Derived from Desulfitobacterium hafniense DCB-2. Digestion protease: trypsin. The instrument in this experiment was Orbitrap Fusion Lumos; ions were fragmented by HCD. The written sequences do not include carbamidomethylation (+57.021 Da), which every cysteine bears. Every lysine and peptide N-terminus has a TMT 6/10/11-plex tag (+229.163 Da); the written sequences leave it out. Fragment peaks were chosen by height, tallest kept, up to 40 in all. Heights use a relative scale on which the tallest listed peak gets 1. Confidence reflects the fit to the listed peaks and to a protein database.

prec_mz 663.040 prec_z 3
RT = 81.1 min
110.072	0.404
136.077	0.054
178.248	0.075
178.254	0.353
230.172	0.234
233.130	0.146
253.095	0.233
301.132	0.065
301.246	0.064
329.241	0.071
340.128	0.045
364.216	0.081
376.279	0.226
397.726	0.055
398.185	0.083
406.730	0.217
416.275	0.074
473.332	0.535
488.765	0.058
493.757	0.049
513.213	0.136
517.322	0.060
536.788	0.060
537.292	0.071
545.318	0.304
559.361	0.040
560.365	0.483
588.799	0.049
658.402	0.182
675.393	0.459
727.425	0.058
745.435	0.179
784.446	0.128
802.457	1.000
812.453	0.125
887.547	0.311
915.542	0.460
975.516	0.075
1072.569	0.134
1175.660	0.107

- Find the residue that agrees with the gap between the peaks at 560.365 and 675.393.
  The separation is 115.028, consistent with aspartate (D) at residue mass 115.027.

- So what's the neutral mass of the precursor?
  It is 1986.098 Da, since (m/z − 1.00728) × 3 gives that value.

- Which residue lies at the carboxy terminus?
  That is lysine (K).

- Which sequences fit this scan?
  VSELSGIPYHDSPK
Probability: 0.99

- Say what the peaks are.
  110.072 [imm(H)], 136.077 [imm(Y)], 230.172 [intact tag], 253.095 [internal-HD], 301.132 [internal-YH], 301.246 [a1], 329.241 [b1], 340.128 [internal-HDS], 376.279 [y1], 397.726 [y5-H2O^2], 398.185 [internal-PYH], 406.730 [y5^2], 416.275 [b2], 473.332 [y2], 513.213 [internal-PYHD], 517.322 [a3], 536.788 [y7^2], 537.292 [y7^2 13C], 545.318 [b3], 560.365 [y3], 658.402 [b4], 675.393 [y4], 727.425 [b5-H2O], 745.435 [b5], 784.446 [b6-H2O], 802.457 [b6], 812.453 [y5], 887.547 [a7], 915.542 [b7], 975.516 [y6], 1072.569 [y7], 1175.660 [b9]

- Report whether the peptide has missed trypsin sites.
  Count: 0.

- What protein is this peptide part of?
  Alanine--tRNA ligase (alaS, B8FQC2), residues 252 to 265.

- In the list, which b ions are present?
  b1, b2, b3, b4, b5, b6, b7 and b9.

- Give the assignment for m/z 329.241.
  Identity of m/z 329.241: b1 - the first residue (V), charge 1+.